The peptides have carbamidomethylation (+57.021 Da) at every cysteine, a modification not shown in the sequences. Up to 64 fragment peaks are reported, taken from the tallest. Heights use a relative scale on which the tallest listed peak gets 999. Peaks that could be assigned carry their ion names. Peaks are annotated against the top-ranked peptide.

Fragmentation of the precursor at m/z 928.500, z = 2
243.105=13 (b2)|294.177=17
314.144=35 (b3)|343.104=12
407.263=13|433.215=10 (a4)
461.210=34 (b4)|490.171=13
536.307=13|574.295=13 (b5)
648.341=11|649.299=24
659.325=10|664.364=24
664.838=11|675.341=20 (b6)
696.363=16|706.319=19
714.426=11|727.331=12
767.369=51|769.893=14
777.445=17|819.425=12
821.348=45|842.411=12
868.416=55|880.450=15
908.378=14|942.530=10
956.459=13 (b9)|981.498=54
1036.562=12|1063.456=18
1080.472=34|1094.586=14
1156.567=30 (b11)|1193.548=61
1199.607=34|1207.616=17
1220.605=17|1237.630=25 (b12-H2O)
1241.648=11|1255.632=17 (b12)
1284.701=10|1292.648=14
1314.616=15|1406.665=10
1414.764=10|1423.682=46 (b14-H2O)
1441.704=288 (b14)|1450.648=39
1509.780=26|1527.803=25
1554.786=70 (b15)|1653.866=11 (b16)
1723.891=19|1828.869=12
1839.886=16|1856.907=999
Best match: NQAFLTGSHISVADLVAI, firm
Chemical formula: C83H134N22O26 | Calculated mass: 1854.9840 Da | Bond coverage: 11 of 17 | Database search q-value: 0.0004 | Neutral mass: 1854.985 Da | Peptide ends: one end was not made by the enzyme

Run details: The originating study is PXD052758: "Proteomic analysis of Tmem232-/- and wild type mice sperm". Organism: Mus musculus. The sample: material: sperm from caudal epididymis; time: 8 weeks old; multiplexed genotypes: Tmem232 knockout and wild type. Proteolysis: trypsin. Source instrument: timsTOF Pro. The software merged each recognised isotope cluster into one peak at charge 1.